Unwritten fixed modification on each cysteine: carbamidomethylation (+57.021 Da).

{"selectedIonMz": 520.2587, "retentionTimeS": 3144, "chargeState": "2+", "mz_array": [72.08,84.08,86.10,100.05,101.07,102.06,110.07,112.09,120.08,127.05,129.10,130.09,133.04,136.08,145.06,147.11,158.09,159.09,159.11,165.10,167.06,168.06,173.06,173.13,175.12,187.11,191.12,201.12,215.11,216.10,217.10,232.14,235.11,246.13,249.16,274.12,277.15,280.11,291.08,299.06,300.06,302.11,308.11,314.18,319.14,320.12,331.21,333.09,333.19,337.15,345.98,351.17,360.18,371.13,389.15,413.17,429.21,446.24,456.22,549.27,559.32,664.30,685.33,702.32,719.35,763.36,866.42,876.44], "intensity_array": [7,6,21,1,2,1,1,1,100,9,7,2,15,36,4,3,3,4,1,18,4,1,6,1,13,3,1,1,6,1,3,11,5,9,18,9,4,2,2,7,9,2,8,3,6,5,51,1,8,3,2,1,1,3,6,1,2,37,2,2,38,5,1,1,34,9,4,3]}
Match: YLVDSEWK - 99%
Theoretical neutral mass: 1038.5022 Da | Error: +0.6 ppm | Intensity explained: 22% | Backbone bonds with an ion: 5 of 7 | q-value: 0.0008 | Protein match: 5'-AMP-activated protein kinase subunit beta-1 (DPMN_093875, A0A9D4L4X5) | Residues the ladder does not order: V3-D4, S5-E6
Annotation:
ion	m/z
imm. V	72.08
imm. K-17	84.08
imm. L/I	86.10
imm. E	102.06
y_1-18	129.10
y_1-17	130.09
imm. Y	136.08
y_1	147.11
imm. W	159.09
a_2	249.16
b_2	277.15
y_2	333.19
y_4	549.27
y_6	763.36
y_7	876.44
Probably mixed in: GDFCIDVGR, charge 2, m/z 519.74; its peaks: b_2 173.06, y_1 175.12, y_2 232.14, b_3 320.12, y_3 331.21, y_4 446.24, y_5 559.32, y_6 719.35, y_7 866.42

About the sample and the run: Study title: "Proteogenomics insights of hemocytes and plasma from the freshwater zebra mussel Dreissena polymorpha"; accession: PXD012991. The biological material was derived from Dreissena polymorpha. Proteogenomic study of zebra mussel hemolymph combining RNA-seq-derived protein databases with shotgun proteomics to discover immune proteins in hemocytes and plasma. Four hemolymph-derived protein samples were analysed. Protease used: trypsin. Data acquired on Q Exactive.